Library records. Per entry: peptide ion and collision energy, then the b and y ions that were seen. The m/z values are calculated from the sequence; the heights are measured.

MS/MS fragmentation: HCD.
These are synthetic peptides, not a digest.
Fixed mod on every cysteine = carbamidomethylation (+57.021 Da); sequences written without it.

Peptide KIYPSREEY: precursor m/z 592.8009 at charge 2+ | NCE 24
(182.0812, 3) y1, (242.1863, 16) b2, (390.6798, 2) y6^2+, (405.2496, 17) b3, (472.2114, 10) y7^2+
(502.2640, 10) b8^2+, (683.2995, 2) y5, (780.3522, 67) y6, (943.4156, 100) y7, (1003.5208, 2) b8
(1056.4996, 47) y8

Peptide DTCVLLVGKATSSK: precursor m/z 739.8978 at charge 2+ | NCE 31
(147.1128, 14) y1, (217.0819, 8) b2, (234.1448, 8) y2, (321.1768, 11) y3, (377.1125, 58) b3
(422.2245, 15) y4, (476.1810, 56) b4, (493.2617, 19) y5, (502.3109, 7) y10^2+, (551.8452, 4) y11^2+
(589.2650, 41) b5, (621.3566, 10) y6, (631.8605, 33) y12^2+, (678.3781, 100) y7, (682.3843, 12) y13^2+
(702.3491, 26) b6, (777.4465, 85) y8, (801.4175, 8) b7, (890.5306, 88) y9, (1003.6146, 97) y10
(1057.5710, 4) b10, (1102.6830, 26) y11, (1158.6188, 4) b11, (1245.6508, 1) b12, (1262.7137, 7) y12

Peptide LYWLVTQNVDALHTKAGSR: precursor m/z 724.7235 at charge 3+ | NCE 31
(175.1190, 22) y1, (277.1547, 31) b2, (319.1725, 9) y3, (378.7092, 4) y7^2+, (390.2096, 13) y4
(463.2340, 49) b3, (470.7698, 8) y9^2+, (518.3045, 9) y5, (528.2833, 8) y10^2+, (576.3181, 17) b4
(577.8174, 8) y11^2+, (619.3522, 19) y6, (634.8389, 25) y12^2+, (675.3865, 4) b5, (698.8682, 19) y13^2+
(749.3920, 99) y14^2+, (756.4111, 26) y7, (798.9263, 100) y15^2+, (855.4683, 50) y16^2+, (869.4952, 10) y8
(940.5323, 24) y9, (948.5079, 36) y17^2+, (1018.5356, 4) b8, (1030.0397, 4) y18^2+, (1055.5592, 25) y10
(1154.6277, 7) y11, (1268.6705, 10) y12